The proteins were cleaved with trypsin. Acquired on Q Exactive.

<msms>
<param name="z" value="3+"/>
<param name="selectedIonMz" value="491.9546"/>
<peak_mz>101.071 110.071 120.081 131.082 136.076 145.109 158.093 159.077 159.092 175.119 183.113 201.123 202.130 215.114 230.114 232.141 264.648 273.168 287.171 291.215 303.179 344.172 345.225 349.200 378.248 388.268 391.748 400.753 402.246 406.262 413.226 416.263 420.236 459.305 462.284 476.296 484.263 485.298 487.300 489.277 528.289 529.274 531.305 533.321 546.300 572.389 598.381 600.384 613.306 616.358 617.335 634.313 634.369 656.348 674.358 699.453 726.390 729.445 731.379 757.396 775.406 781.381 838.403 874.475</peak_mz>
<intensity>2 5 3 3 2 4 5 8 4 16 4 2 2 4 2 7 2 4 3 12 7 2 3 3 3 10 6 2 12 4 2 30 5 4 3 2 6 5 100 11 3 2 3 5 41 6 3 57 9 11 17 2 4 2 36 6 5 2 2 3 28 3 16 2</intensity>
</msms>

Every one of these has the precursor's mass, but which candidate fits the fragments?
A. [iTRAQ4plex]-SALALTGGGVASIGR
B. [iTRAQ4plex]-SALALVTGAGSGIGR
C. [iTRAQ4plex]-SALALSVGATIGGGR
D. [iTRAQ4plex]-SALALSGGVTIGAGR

The answer is B, [iTRAQ4plex]-SALALVTGAGSGIGR. Matched b and y ion counts: 8 for A, 15 for B, 7 for C and 7 for D.

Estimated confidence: 99%
Ions assigned: {"y(1)": 175.119, "y(3)": 345.225, "y(4)": 402.246, "y(5)": 489.277, "y(6)": 546.300, "y(7)": 617.335, "y(8)": 674.358, "y(9)": 775.406, "y(10)": 874.475, "b(1)": 232.141, "b(2)": 303.179, "b(3)": 416.263, "b(4)": 487.300, "b(5)": 600.384, "b(6)": 699.453, "y(1)-NH3": 158.093, "y(2)-NH3": 215.114, "y(6)-H2O": 528.289, "y(6)-NH3": 529.274, "y(6)-H2O(2+)": 264.648, "y(8)-H2O": 656.348, "y(9)-H2O": 757.396, "a(3)": 388.268, "a(4)": 459.305, "a(5)": 572.389, "internal TG-CO": 131.082, "internal TG": 159.077, "internal VT-H2O": 183.113, "internal VT": 201.123, "internal TGA": 230.114, "cleaved tag": 145.109}